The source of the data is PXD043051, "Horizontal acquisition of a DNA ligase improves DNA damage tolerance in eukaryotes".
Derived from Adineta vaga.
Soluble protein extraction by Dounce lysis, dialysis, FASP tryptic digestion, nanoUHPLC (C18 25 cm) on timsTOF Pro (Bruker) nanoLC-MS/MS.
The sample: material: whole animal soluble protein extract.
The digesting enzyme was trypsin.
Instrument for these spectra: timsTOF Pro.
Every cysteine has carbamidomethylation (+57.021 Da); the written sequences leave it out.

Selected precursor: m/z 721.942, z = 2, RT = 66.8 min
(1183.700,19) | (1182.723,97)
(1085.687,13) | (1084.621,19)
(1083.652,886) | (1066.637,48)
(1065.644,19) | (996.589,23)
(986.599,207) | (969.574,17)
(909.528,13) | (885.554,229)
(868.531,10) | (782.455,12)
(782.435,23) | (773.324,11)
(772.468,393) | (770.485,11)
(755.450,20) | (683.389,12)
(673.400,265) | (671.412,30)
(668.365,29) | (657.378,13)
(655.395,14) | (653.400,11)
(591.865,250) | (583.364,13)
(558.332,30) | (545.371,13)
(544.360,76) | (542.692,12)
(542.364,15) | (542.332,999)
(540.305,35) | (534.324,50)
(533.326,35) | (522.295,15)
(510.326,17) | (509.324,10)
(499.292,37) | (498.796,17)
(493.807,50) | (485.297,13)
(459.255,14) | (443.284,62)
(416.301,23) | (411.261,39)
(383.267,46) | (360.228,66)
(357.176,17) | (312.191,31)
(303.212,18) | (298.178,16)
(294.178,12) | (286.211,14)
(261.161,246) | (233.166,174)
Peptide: FLVPTIVEQLKR - high, 99%
Modified residues: none; Calculated monoisotopic mass: 1441.8657 Da; Backbone bonds with an ion: 9 of 11; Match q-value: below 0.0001; Observed mass: 1441.869 Da; Residues whose order the peaks leave open: F1-L2, K11-R12
Ions assigned:
(1183.700,19) [none] | (1182.723,97) [y10]
(1085.687,13) [none] | (1084.621,19) [none]
(1083.652,886) [y9] | (1066.637,48) [y9-17]
(1065.644,19) [y9-18] | (996.589,23) [none]
(986.599,207) [y8] | (969.574,17) [y8-17]
(909.528,13) [none] | (885.554,229) [y7]
(868.531,10) [y7-17] | (782.455,12) [none]
(782.435,23) [none] | (773.324,11) [none]
(772.468,393) [y6] | (770.485,11) [b7]
(755.450,20) [y6-17] | (683.389,12) [none]
(673.400,265) [y5] | (671.412,30) [b6]
(668.365,29) [PTIVEQ internal] | (657.378,13) [none]
(655.395,14) [y5-18] | (653.400,11) [b6-18]
(591.865,250) [y10^2] | (583.364,13) [none]
(558.332,30) [b5] | (545.371,13) [none]
(544.360,76) [y4] | (542.692,12) [none]
(542.364,15) [none] | (542.332,999) [y9^2]
(540.305,35) [PTIVE internal] | (534.324,50) [none]
(533.326,35) [y9-18^2] | (522.295,15) [none]
(510.326,17) [none] | (509.324,10) [none]
(499.292,37) [EQLK internal] | (498.796,17) [none]
(493.807,50) [y8^2] | (485.297,13) [y8-17^2]
(459.255,14) [none] | (443.284,62) [y7^2]
(416.301,23) [y3] | (411.261,39) [LVPT internal]
(383.267,46) [none] | (360.228,66) [b3]
(357.176,17) [VEQ internal] | (312.191,31) [PTI internal]
(303.212,18) [y2] | (298.178,16) [VPT internal]
(294.178,12) [none] | (286.211,14) [none]
(261.161,246) [b2] | (233.166,174) [a2]